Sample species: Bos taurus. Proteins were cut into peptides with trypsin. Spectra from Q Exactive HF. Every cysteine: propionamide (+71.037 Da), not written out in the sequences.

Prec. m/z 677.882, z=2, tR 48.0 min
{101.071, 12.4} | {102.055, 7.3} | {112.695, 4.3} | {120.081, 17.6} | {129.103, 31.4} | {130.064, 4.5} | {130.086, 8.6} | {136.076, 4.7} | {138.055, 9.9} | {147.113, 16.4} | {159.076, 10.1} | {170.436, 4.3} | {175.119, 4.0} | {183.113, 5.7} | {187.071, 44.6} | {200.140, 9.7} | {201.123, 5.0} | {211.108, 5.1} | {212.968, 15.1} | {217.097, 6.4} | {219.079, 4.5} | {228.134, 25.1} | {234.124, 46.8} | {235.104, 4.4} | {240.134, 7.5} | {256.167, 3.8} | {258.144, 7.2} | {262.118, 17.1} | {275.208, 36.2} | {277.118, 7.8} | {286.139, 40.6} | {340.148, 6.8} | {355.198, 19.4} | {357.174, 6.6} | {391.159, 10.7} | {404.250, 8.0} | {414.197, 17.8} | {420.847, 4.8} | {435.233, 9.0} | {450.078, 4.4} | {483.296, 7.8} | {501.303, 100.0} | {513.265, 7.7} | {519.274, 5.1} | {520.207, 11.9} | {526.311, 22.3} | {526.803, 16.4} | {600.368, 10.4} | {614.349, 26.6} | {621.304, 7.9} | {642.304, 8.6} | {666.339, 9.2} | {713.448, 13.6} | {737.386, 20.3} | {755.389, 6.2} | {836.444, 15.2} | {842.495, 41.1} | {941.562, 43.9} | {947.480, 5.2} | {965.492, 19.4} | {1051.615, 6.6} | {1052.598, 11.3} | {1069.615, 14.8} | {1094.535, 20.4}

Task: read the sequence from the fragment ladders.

The precursor m/z of 677.882 at charge 2+ translates to a neutral mass of 1353.749 Da.

y series from the C-terminal end, starting value H2O + H+ (19.018):
y1 147.113: +128.095 = K
y2 275.208: +128.095 = K
y3 404.250: +129.042 = E
y4 501.303: +97.053 = P
y5 600.368: +99.065 = V
y6 713.448: +113.080 = L/I
y7 842.495: +129.047 = E
y8 941.562: +99.067 = V
y9 1069.615: +128.053 = Q
End of the y ladder to MH+: 285.14 = tentatively E + R, or V + W, order unknown

b ions: N-terminus first, starting mass one proton (1.007):
b? 187.071: +186.064 = tentatively W, or A + D, or E + G, order unknown
b? 286.139: +99.068 = V
b? 414.197: +128.058 = Q
b? 513.265: +99.068 = V
b? 642.304: +129.039 = E
b? 755.389: +113.085 = L/I

Reading, N- to C-terminus: (186.064 Da)VQVELVPEKK (unresolved stretches are given as masses). L = Leu or Ile.

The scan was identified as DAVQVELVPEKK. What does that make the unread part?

186.064 = DA (calculated 186.064)
Its calculated mass is 1353.750 Da, and the precursor gives 1353.749.

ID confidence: very high, 99%
Explained peaks: 147.113 y1 | 275.208 y2 | 404.250 y3 | 501.303 y4 | 600.368 y5 | 713.448 y6 | 842.495 y7 | 941.562 y8 | 1069.615 y9 | 187.071 b2 | 286.139 b3 | 414.197 b4 | 513.265 b5 | 642.304 b6 | 755.389 b7 | 129.103 y1-H2O | 130.086 y1-NH3 | 483.296 y4-H2O | 1051.615 y9-H2O | 1052.598 y9-NH3 | 526.311 y9-H2O++ | 526.803 y9-NH3++ | 737.386 b7-H2O | 836.444 b8-H2O | 159.076 a2 | 258.144 a3 | 200.140 int VQ-CO | 228.134 int VQ | 355.198 int PEK | 357.174 int QVE | 101.071 Q immonium | 102.055 E immonium